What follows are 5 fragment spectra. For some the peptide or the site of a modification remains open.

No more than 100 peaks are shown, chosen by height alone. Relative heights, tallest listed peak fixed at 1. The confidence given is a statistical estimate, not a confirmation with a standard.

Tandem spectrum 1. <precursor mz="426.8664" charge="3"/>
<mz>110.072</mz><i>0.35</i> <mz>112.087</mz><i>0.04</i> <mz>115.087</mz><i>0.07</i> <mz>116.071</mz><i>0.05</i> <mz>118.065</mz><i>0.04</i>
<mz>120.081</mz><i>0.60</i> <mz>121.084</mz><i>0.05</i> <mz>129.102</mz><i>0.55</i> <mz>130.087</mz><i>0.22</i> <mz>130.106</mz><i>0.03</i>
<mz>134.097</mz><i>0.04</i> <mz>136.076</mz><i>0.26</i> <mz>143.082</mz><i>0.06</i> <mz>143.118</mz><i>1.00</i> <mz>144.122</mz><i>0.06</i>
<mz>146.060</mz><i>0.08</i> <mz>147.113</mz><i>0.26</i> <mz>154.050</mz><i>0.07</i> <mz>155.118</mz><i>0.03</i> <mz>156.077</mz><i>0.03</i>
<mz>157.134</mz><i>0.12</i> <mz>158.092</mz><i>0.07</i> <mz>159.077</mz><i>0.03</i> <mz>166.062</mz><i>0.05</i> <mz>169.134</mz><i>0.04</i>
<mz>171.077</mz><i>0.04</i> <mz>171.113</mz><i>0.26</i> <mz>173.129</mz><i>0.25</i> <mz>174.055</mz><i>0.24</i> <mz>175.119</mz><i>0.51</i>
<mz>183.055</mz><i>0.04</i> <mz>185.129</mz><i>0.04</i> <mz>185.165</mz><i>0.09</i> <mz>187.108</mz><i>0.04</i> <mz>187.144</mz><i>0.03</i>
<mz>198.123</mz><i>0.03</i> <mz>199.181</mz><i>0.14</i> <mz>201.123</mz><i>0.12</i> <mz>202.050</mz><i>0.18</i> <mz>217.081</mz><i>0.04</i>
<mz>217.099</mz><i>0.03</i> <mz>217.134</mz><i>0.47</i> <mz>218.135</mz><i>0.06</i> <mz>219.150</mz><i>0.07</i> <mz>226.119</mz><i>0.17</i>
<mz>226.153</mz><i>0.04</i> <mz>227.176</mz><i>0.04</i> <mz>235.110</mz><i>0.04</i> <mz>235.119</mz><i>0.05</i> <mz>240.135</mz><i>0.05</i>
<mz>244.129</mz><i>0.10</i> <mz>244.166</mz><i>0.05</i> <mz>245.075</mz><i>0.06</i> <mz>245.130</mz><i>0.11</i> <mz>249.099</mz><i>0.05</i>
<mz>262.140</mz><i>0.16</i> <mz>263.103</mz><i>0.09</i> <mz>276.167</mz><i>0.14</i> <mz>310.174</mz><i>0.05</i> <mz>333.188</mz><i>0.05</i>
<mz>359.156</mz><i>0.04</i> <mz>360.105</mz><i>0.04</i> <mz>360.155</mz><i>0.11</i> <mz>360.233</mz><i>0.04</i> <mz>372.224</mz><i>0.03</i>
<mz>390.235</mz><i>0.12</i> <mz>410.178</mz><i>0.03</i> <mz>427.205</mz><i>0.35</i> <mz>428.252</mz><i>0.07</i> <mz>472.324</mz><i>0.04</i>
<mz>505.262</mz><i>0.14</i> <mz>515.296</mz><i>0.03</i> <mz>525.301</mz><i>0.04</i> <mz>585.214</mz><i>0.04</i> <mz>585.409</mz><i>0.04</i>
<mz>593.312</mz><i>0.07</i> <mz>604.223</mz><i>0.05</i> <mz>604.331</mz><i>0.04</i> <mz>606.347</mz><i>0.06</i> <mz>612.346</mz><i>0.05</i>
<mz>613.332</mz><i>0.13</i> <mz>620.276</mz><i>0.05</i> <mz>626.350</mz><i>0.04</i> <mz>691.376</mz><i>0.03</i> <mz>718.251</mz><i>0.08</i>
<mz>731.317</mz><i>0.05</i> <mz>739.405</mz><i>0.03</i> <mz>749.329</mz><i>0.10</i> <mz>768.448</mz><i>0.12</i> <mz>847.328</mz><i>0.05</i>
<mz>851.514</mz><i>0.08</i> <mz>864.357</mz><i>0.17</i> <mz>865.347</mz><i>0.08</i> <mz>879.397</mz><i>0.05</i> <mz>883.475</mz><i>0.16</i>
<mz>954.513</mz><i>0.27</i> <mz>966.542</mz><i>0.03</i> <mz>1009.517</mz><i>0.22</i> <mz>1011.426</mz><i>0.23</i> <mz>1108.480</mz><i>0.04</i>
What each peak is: y1 +K (147.113), y2 +D (262.140), y3 +K (390.235), y4 +D (505.262), y6 +ED (749.329), y7 +D (864.357), y8 +F (1011.426), y9 +P (1108.480), b2 +AV (171.113), y1-H2O (129.102), y1-NH3 (130.087), y2-H2O (244.129), y3-H2O (372.224), y3-NH3 2+ (187.108), y6-H2O (731.317), y7-NH3 (847.328), a2 (143.118), int DDK (359.156), int DED (360.105), int PFD (360.155), int PFDED (604.223), immonium F (120.081), immonium F M+1 (121.084), y1-H2O M+1 (130.106), a2 M+1 (144.122)
Sequences that fit:
- AVPFDEDDKDK [99%]
Theoretical neutral mass: 1277.5776 Da | Mass error: -0.1 ppm | Matched intensity: 39% | Backbone bonds with an ion: 8 of 10

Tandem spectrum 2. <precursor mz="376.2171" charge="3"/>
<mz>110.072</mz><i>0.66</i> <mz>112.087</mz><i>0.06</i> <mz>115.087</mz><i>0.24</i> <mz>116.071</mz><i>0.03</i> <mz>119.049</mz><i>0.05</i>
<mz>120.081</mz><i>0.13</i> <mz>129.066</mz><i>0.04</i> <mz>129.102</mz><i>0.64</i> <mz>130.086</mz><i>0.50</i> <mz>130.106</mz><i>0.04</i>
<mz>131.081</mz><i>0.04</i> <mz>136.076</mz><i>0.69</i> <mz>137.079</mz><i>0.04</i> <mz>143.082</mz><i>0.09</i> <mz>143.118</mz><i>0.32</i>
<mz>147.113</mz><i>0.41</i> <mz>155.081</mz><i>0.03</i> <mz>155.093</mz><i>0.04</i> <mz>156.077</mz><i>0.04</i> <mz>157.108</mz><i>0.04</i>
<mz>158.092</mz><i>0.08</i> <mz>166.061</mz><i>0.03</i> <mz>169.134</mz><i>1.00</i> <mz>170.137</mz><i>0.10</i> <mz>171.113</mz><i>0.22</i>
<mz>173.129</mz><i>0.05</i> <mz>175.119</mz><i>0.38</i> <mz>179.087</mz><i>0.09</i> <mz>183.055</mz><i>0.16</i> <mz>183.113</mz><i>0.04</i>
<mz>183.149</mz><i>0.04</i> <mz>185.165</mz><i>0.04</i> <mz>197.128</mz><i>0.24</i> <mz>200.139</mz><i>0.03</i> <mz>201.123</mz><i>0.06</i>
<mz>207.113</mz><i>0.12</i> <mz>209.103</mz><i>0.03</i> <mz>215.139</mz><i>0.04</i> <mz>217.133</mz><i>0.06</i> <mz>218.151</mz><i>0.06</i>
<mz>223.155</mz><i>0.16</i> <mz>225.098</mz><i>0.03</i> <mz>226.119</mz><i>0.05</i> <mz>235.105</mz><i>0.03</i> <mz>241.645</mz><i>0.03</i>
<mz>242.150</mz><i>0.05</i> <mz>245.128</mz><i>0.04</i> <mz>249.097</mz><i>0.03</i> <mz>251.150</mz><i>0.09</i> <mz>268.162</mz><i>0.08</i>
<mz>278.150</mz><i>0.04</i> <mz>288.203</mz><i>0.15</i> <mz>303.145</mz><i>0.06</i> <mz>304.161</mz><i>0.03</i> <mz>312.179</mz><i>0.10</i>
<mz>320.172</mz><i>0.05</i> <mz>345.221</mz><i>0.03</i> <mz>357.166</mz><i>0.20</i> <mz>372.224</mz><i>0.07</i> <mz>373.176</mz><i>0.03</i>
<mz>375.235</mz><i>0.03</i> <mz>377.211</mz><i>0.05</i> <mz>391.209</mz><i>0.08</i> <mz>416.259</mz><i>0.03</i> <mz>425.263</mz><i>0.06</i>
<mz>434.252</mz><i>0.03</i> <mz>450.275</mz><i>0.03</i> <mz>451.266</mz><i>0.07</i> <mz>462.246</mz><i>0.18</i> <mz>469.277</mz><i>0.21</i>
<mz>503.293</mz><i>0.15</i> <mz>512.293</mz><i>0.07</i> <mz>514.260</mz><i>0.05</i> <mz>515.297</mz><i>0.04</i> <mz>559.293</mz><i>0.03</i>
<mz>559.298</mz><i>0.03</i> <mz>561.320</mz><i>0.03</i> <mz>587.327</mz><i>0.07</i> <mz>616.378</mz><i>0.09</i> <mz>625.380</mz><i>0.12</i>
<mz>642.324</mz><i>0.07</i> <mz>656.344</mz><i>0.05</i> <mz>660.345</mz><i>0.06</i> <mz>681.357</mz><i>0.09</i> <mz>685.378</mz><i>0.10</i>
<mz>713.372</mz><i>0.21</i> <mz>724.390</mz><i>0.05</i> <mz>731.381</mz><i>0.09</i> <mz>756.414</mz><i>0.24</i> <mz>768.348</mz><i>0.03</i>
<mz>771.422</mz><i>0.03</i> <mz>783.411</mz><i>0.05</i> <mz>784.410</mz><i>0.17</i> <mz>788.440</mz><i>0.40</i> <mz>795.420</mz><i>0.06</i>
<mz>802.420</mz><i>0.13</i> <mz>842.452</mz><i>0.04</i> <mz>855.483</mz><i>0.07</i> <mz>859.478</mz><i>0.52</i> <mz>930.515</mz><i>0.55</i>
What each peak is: y1 +K (147.113), y2 +A (218.151), y4 +PG (372.224), y5 +P (469.277), y6 +R (625.380), y7 +Y (788.440), y8 +A (859.478), y9 +A (930.515), y10 2+ +V (515.297), b2 +PV (197.128), b3 +A (268.162), y1-H2O (129.102), y1-NH3 (130.086), y2-H2O (200.139), y2-NH3 (201.123), y7-NH3 (771.422), y8-NH3 (842.452), a2 (169.134), int PGA (226.119), int VAA (242.150), int AYR (391.209), int AAYR (462.246), immonium R-NH3 (112.087), immonium Y (136.076), y1-H2O M+1 (130.106), immonium Y M+1 (137.079), a2 M+1 (170.137)
Sequences that fit:
- PVAAYRPPGAK [99%]
Theoretical neutral mass: 1125.6295 Da | Mass error: -0.0 ppm | Matched intensity: 49% | Backbone bonds with an ion: 9 of 10

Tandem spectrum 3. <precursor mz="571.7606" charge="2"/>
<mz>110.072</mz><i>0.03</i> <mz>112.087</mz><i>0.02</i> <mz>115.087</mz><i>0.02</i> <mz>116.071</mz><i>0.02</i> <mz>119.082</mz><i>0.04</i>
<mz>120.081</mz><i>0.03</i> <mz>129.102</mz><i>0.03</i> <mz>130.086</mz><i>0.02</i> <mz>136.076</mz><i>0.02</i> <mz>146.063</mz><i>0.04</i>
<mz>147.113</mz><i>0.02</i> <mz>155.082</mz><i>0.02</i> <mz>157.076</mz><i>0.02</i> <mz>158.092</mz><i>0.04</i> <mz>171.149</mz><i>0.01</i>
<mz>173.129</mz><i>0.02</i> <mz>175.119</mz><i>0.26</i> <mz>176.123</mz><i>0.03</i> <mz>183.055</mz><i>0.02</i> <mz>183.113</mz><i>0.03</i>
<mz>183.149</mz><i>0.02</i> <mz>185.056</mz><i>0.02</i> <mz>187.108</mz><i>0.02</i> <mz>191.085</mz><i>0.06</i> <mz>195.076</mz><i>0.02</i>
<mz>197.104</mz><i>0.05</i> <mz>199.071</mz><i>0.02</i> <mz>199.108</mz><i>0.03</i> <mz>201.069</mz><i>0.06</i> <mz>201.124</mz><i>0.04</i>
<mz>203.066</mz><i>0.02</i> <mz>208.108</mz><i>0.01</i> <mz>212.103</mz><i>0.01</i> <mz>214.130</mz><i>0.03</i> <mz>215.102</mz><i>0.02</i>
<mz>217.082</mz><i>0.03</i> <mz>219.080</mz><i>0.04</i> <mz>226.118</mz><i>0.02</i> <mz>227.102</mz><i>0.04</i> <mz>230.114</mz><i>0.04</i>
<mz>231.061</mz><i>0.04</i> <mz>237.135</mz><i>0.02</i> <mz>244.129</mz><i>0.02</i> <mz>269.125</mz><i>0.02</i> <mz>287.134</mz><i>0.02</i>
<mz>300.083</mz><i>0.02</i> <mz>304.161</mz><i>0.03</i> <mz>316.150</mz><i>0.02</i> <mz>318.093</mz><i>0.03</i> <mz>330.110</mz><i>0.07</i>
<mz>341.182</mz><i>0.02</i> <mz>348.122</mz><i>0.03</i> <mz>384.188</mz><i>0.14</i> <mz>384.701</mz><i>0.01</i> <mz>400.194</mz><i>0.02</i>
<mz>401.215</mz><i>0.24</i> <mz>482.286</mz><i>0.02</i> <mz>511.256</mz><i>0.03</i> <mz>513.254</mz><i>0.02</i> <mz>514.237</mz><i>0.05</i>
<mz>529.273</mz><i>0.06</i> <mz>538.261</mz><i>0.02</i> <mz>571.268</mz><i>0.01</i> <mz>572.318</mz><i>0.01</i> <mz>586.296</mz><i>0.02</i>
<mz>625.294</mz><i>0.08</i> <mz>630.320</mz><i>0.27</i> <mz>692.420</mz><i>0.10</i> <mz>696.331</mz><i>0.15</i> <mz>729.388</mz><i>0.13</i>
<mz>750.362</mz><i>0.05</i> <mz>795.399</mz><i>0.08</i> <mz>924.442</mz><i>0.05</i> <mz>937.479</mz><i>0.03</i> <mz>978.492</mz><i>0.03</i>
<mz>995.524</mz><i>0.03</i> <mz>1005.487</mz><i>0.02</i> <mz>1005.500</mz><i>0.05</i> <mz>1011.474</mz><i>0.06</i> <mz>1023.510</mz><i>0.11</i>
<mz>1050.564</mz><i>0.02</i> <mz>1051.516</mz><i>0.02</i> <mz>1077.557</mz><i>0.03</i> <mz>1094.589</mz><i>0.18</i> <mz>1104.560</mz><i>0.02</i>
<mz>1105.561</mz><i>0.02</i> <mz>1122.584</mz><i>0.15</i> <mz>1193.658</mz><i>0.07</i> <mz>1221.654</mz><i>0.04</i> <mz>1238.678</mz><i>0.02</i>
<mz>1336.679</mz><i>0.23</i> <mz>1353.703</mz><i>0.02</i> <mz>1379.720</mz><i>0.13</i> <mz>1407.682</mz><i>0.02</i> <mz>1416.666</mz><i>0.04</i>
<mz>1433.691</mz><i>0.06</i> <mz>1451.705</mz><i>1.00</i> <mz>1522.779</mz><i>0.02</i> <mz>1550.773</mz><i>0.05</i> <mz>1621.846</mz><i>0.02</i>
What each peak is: y1 +R (175.119), y2 +E (304.161), y4 +SF (538.261), y5 +S (625.294), y6 +A (696.331), y7 +V (795.399), y8 +E (924.442), y9 +S (1011.474), b2 +MS (219.080), b3 +E (348.122), y1-NH3 (158.092), y2-NH3 (287.134), b2-H2O (201.069), b3-H2O (330.110), a2 (191.085), immonium R-NH3 (112.087), immonium F (120.081), y1 M+1 (176.123)
Sequences that fit:
- MSEVASSFER [99%]
Theoretical neutral mass: 1141.5074 Da | Mass error: -0.6 ppm | Matched intensity: 19% | Backbone bonds with an ion: 8 of 9

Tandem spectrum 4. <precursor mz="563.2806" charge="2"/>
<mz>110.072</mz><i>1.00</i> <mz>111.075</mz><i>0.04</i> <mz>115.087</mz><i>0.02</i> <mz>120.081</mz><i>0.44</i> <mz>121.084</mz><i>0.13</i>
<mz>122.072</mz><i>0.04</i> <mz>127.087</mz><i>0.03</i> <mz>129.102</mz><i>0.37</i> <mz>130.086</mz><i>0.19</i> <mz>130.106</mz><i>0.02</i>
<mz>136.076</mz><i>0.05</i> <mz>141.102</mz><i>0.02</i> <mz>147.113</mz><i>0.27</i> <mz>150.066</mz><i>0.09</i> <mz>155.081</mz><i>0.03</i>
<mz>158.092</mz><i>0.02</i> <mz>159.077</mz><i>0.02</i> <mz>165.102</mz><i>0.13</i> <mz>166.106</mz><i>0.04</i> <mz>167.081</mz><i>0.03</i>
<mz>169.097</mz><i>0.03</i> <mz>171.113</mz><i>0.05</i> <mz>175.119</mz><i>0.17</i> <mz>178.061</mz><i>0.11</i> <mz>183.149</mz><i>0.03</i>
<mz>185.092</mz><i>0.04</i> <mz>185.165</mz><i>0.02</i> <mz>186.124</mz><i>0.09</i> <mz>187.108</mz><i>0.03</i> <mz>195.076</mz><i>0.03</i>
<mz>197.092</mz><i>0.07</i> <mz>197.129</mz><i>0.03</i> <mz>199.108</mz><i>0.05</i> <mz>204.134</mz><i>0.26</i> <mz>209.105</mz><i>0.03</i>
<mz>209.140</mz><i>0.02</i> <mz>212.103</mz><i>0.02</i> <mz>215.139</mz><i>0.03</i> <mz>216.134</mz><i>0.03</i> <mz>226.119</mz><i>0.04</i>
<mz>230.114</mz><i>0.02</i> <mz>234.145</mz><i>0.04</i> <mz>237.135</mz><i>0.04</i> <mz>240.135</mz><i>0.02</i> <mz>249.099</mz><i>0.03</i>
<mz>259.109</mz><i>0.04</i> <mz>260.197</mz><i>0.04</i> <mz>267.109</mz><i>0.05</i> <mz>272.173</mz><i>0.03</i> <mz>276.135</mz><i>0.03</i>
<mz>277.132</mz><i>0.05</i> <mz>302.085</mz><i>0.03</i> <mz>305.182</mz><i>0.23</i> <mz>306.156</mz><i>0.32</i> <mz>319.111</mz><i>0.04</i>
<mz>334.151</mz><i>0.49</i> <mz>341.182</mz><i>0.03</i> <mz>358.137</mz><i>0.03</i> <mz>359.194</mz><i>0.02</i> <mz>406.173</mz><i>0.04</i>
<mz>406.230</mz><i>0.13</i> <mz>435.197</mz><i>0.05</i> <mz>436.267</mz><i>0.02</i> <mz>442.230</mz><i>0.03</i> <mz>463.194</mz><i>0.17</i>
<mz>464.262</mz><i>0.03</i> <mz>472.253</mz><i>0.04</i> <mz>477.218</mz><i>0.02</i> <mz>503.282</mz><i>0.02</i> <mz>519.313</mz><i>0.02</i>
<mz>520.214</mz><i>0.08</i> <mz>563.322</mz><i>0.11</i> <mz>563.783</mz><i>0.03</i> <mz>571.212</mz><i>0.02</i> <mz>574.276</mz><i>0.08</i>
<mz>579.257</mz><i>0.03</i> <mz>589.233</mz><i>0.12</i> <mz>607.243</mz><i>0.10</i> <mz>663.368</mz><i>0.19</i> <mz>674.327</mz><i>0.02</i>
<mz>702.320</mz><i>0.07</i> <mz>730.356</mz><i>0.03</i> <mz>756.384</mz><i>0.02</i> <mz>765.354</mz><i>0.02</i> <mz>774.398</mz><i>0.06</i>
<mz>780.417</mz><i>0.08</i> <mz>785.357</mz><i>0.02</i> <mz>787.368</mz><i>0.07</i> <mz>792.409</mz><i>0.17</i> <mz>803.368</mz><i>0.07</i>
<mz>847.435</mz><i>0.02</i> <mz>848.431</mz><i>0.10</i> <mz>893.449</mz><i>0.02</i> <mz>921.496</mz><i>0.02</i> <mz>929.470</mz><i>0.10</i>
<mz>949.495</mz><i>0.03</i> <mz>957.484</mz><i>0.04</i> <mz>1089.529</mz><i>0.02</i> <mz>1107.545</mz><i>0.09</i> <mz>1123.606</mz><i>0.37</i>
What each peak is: y1 +K (147.113), y2 +G (204.134), y3 +T (305.182), y4 +T (406.230), y5 +L (519.313), y7 +GS (663.368), y8 +E (792.409), y9 +H (929.470), b2 +VN[Ammonia-loss] (197.092), b3 +H (334.151), b4 +E (463.194), b5 +G (520.214), b6 +S (607.243), y1-H2O (129.102), y1-NH3 (130.086), y2-H2O (186.124), y2-NH3 (187.108), y8-H2O (774.398), b6-H2O (589.233), b7-H2O (702.320), b8-H2O (803.368), a2 (169.097), a3 (306.156), a4 (435.197), int TG (159.077), int LT-H2O (197.129), int LT (215.139), int HE-H2O (249.099), int HE (267.109), int GSLT (359.194), immonium H (110.072), immonium H M+1 (111.075), y1-H2O M+1 (130.106)
Sequences that fit:
- VN[Ammonia-loss]HEGSLTTGK [75%]

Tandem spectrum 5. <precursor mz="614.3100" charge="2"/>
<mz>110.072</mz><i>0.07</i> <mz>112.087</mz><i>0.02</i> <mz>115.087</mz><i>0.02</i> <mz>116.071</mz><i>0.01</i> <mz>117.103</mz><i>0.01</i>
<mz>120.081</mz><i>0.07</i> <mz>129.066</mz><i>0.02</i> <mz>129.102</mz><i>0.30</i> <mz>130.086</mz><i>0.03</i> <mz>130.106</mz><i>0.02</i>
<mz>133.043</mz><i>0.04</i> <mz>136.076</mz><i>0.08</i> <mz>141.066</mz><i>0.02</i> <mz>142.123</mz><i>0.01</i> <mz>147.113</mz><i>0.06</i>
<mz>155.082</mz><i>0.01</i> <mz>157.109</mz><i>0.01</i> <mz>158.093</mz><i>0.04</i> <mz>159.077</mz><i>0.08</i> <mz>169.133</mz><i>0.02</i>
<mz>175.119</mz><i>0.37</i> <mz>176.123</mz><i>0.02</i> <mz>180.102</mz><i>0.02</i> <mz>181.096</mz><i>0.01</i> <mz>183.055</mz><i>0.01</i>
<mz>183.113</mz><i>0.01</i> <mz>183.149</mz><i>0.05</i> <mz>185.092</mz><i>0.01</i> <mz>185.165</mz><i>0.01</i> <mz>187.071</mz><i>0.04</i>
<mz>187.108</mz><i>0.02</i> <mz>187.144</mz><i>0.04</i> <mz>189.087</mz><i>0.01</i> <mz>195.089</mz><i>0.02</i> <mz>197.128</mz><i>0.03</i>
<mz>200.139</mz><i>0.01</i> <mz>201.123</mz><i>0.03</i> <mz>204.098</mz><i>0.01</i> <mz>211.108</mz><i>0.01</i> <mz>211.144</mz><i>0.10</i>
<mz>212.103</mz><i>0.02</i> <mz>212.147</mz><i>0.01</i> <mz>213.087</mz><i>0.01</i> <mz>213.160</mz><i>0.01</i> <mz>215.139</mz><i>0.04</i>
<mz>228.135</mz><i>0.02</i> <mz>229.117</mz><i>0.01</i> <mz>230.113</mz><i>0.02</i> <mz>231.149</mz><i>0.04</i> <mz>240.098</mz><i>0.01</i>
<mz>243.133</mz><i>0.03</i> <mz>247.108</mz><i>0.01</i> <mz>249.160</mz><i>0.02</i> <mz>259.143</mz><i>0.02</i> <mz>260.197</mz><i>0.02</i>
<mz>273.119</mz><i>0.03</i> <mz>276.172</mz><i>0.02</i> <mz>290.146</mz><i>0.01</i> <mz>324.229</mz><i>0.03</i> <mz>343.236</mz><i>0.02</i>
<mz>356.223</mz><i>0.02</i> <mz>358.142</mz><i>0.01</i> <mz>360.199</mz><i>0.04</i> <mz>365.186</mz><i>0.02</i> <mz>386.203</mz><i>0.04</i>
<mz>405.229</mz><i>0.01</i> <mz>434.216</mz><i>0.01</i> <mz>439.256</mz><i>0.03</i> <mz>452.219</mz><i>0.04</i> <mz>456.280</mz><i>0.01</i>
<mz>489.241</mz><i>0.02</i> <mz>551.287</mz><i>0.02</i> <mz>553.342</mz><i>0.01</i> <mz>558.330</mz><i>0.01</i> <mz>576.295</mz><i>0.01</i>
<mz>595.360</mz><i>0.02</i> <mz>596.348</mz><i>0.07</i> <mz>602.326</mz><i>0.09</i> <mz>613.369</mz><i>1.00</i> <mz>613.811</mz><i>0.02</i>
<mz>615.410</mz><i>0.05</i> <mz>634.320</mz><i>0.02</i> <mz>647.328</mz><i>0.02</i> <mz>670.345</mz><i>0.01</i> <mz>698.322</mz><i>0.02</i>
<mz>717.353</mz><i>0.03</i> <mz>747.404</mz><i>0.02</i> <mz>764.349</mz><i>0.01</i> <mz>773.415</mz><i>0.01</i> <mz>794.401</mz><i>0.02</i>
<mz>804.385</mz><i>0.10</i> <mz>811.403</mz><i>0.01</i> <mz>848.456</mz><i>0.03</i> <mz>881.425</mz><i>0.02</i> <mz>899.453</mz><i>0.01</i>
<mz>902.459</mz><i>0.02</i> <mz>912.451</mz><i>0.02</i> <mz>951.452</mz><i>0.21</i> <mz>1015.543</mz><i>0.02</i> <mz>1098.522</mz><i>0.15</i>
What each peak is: y1 +R (175.119), y3 +QG (360.199), y4 +E (489.241), y5 +I (602.326), y6 +D (717.353), y7 +S (804.385), y8 +F (951.452), y9 +F (1098.522), b2 +KF (276.172), b7 2+ (434.216), y1-H2O (157.109), y1-NH3 (158.093), b2-NH3 (259.143), b3-H2O (405.229), precursor 2+ (613.811), immonium R-NH3 (112.087), immonium F (120.081), y1 M+1 (176.123)
Sequences that fit:
- KFFSDIEQGR isolated at M+1 [90%]
Theoretical neutral mass: 1225.6091 Da | Matched intensity: 27% | Backbone bonds with an ion: 8 of 9

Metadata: Organisms in this study: Spodoptera frugiperda and Trichoplusia ni. Digestion was done with trypsin. Fragments with a clear isotope pattern were recalculated as singly charged ions.